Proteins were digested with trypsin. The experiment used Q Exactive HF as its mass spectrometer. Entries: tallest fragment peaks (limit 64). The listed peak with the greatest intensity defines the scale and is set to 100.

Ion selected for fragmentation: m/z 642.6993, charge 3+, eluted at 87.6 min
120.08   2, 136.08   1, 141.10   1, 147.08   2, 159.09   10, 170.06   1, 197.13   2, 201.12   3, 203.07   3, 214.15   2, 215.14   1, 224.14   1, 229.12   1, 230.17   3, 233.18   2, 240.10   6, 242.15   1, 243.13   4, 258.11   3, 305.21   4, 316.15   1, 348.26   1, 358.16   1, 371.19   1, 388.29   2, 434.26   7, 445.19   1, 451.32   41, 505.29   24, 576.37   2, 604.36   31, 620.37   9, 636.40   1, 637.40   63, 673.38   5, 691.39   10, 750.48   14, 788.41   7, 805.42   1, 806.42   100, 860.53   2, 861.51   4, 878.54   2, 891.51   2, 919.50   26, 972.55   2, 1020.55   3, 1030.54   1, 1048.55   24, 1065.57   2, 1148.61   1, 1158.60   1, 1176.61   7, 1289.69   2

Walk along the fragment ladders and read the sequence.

Taking the precursor at m/z 642.6993 with its charge of 3+, we get a neutral mass of 1925.076 Da.

y ladder, starting at 19.018 for water plus a proton, read from the C-terminus:
y1 451.32: +432.30 = K(+304.21)
y2 637.40: +186.08 = W
y3 750.48: +113.08 = L/I
y4 878.54: +128.06 = Q
Spacing between the final y ion and MH+: 1047.54 = an unread stretch

b ladder as read from the N-terminus, with a proton (1.007) as the base:
b1 434.26: +433.25 = E with the terminal +304.21
b2 505.29: +71.03 = A
b3 604.36: +99.07 = V
b4 691.39: +87.03 = S
b5 806.42: +115.03 = D
b6 919.50: +113.08 = L/I
b7 1048.55: +129.05 = E
b8 1176.61: +128.06 = Q
b9 1289.69: +113.08 = L/I
From: last b ion; to: whole peptide (MH+ - H2O); difference: 618.38 = a gap that could be K(+304.21) + W

It matches (tmtpro)-EAVSDLEQLWK(tmtpro), which is 1925.076 Da by calculation. The steps do not tell L from I, so the letters chosen there are not shown by the ladders.

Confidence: 99%
Identified fragments:
451.32  y1
637.40  y2
750.48  y3
878.54  y4
434.26  b1
505.29  b2
604.36  b3
691.39  b4
806.42  b5
919.50  b6
1048.55  b7
1176.61  b8
1289.69  b9
620.37  y2-NH3
860.53  y4-H2O
861.51  y4-NH3
673.38  b4-H2O
788.41  b5-H2O
1030.54  b7-H2O
1158.60  b8-H2O
576.37  a3
891.51  a6
1020.55  a7
1148.61  a8
201.12  internal DL-CO
203.07  internal SD
214.15  internal QL-CO
215.14  internal LE-CO
229.12  internal DL
240.10  internal EQ-H2O
242.15  internal QL
243.13  internal LE
258.11  internal EQ
316.15  internal SDL
358.16  internal DLE
371.19  internal LEQ
445.19  internal SDLE
159.09  imm. W
305.21  tag ion